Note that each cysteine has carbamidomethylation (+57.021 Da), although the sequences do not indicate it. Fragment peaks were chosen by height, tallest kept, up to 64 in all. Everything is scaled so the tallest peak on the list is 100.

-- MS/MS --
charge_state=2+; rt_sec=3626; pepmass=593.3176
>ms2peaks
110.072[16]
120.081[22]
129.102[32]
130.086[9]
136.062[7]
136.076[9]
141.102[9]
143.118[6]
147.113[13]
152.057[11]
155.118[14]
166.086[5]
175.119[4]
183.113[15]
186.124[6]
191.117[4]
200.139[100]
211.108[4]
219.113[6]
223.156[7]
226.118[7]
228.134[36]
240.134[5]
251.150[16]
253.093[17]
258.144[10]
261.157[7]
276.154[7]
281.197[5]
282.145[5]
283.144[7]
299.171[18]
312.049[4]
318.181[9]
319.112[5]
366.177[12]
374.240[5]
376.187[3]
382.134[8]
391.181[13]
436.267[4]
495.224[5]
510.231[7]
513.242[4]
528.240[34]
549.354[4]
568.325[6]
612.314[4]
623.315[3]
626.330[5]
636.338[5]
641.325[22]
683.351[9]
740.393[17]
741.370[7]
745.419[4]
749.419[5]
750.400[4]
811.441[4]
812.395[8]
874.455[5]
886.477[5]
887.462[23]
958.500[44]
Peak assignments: immonium H 110.072, immonium F 120.081, y1-H2O 129.102, y1-NH3 130.086, y1 147.113, internal AF-CO 191.117, a2 200.139, b2-NH3 211.108, internal AF 219.113, internal IH-CO 223.156, b2 228.134, internal IH 251.150, internal HD 253.093, y2-H2O 258.144, y2 276.154, b3-NH3 282.145, b3 299.171, internal AFV 318.181, internal IHD 366.177, internal HDE 382.134, y3 391.181, y4-H2O 510.231, y4 528.240, y5-H2O 623.315, y5 641.325, y6 740.393, y7 887.462, y8 958.500
Peptide call: NIAFVIHDEK - very strong
Monoisotopic mass: 1184.6190 Da; Error: +1.4 ppm; Cleavages seen: 8 of 9; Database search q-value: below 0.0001; Protein: Alanine racemase (alr, A0AAI8MM33); Precursor neutral mass: 1184.621 Da; Residues whose order the peaks leave open: N1-I2

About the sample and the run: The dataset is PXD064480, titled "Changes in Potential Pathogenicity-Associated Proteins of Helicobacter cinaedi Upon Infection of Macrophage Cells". The sample was prepared from Helicobacter cinaedi CCUG 18818 = ATCC BAA-847. Proteins were cut into peptides with trypsin. Instrument = Q Exactive HF.